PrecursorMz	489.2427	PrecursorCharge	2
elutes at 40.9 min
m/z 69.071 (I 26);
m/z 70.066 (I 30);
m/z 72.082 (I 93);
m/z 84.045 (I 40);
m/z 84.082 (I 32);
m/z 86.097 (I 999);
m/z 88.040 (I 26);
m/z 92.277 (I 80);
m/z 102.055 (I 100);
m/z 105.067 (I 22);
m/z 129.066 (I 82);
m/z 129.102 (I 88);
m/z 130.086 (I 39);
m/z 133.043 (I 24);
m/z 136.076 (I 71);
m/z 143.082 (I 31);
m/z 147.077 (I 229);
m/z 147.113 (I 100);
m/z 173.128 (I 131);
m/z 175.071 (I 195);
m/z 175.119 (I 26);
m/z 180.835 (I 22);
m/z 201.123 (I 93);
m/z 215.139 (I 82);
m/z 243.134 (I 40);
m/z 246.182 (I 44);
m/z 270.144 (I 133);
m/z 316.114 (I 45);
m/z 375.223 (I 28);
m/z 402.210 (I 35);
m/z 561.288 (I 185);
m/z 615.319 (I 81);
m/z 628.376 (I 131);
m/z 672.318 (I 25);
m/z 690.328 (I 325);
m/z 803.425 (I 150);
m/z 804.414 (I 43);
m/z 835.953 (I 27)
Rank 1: SSIEGEEVK
Confidence in the match: 99%
Alternative assignments: none close
Modifications: none | Chemical formula: C40H68N10O18 | Precursor error: -0.5 ppm | Explained intensity: 82% | Bond coverage: 6 of 8 | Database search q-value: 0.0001 | Measured neutral mass: 976.471 Da
Labelled peaks: imm L/I = 86.097 | y6 = 690.328 | a2 = 147.077 | b2 = 175.071 | y5 = 561.288 | y7 = 803.425 | b3-H2O = 270.144 | int SI-CO = 173.128 | y1 = 147.113 | imm E = 102.055 | int SI = 201.123 | imm V = 72.082 | y1-H2O = 129.102 | int IE-CO = 215.139 | int EGE = 316.114 | y2 = 246.182 | int IE = 243.134 | imm E-H2O = 84.045 | y1-NH3 = 130.086 | y7 2+ = 402.210 | imm K-NH3 = 84.082 | y3 = 375.223 | y6-H2O = 672.318

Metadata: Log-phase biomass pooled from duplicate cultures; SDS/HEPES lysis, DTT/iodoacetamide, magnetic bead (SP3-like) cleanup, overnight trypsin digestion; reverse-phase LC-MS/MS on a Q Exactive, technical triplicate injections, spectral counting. Sample conditions: organism: Thalassiosira pseudonana; strain: CCMP1335; material: whole cells; treatment: zinc added (no cobalt); time: log phase; medium: EDTA-buffered trace metal seawater medium. enzyme=trypsin. What were the spectra measured on? Q Exactive.